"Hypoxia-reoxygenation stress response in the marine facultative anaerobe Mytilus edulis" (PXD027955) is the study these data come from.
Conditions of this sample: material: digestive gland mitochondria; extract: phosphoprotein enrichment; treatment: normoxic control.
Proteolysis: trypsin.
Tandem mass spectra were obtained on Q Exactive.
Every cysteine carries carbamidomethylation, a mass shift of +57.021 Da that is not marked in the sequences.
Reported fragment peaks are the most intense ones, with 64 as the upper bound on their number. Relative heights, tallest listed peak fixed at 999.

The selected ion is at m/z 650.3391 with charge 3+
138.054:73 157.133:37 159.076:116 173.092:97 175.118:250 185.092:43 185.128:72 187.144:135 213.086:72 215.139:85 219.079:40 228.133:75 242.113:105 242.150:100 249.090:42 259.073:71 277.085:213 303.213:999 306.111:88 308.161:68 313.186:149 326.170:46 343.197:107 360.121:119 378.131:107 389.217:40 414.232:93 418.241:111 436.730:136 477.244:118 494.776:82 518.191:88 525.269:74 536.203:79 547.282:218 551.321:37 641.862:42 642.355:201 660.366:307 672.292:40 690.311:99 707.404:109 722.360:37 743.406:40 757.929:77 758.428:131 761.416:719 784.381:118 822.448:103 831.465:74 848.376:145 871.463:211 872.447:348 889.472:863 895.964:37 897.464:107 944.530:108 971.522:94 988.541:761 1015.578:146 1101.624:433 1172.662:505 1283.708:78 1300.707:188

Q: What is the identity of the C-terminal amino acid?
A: Residue: arginine (R).

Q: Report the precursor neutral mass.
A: Neutral mass = 3 × (m/z − 1.00728) = 1947.995 Da.

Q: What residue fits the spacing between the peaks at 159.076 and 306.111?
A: The match is methionine (M) with oxidation: gap 147.035, residue mass 147.035.

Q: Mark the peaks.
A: 175.118 is y1 +R | 303.213 is y2 +K | 418.241 is y3 +D | 547.282 is y4 +E | 660.366 is y5 +L | 761.416 is y6 +T | 889.472 is y7 +Q | 988.541 is y8 +V | 494.776 is y8(2+) | 1101.624 is y9 +L | 551.321 is y9(2+) | 1172.662 is y10 +A | 1300.707 is y11 +Q | 707.404 is y12(2+) +L | 757.929 is y13(2+) +T | 822.448 is y14(2+) +E | 895.964 is y15(2+) +M(+15.99) | 159.076 is b2 +SA | 306.111 is b3 +M(+15.99) | 536.203 is b5 +ET | 848.376 is b8 +LQA | 642.355 is y5-18 | 743.406 is y6-18 | 871.463 is y7-18 | 872.447 is y7-17 | 436.730 is y7-17(2+) | 971.522 is y8-17 | 641.862 is y11-18(2+) | 242.113 is b3-64 | 518.191 is b5-18 | 784.381 is b8-64 | 897.464 is b9-64 | 157.133 is int. AL-28 | 185.128 is int. AL | 187.144 is int. TL-28 | 215.139 is int. TL | 219.079 is int. AM(+15.99) | 228.133 is int. VQ | 242.150 is int. LQ | 249.090 is int. M(+15.99)E-28 | 259.073 is int. M(+15.99)E-18 | 277.085 is int. M(+15.99)E | 313.186 is int. LQA | 343.197 is int. TLQ | 360.121 is int. M(+15.99)ET-18 | 378.131 is int. M(+15.99)ET | 414.232 is int. TLQA | 758.428 is y13(2+) isotope

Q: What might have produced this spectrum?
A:
- SAM(+15.99)ETLQALVQTLEDKR | 0.99

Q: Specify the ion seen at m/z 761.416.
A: Ion: y6. m/z: 761.416. Corresponds to the last 6 residues (TLEDKR), charge 1+.

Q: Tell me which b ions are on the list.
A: b2, b3, b5 and b8.

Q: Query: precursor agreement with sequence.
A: By calculation the m/z is 650.3385, which means an error of +1.0 ppm.

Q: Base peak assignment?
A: Assignment for m/z 303.213: y2, i.e. the last 2 residues (KR), charge 1+.